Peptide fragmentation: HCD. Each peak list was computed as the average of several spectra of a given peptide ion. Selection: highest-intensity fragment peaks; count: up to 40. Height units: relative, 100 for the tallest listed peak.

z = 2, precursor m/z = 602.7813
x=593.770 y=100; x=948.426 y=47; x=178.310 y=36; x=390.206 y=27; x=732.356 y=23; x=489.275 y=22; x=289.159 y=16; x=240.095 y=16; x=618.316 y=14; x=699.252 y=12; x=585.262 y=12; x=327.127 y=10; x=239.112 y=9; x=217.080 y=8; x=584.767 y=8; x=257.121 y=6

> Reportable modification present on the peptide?
No, none to report.

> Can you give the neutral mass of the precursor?
1203.548 Da, where the mass equals 2 times (m/z − 1.00728).

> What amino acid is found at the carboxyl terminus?
Residue: arginine (R).

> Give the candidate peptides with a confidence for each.
  QQSENEVTGGR | near certain, 99%

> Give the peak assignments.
{"289.16": "y3", "390.21": "y4", "489.28": "y5", "618.32": "y6", "732.36": "y7", "948.43": "y9", "257.12": "b2", "239.11": "b2-H2O", "240.10": "b2-NH3", "327.13": "b3-NH3", "699.25": "b6-NH3", "593.77": "prec-H2O++", "217.08": "internal SE"}

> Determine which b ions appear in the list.
b2.

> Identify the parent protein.
Coupling protein TraD (traD, P09130), residues 140 to 150.

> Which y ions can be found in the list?
y3, y4, y5, y6, y7 and y9.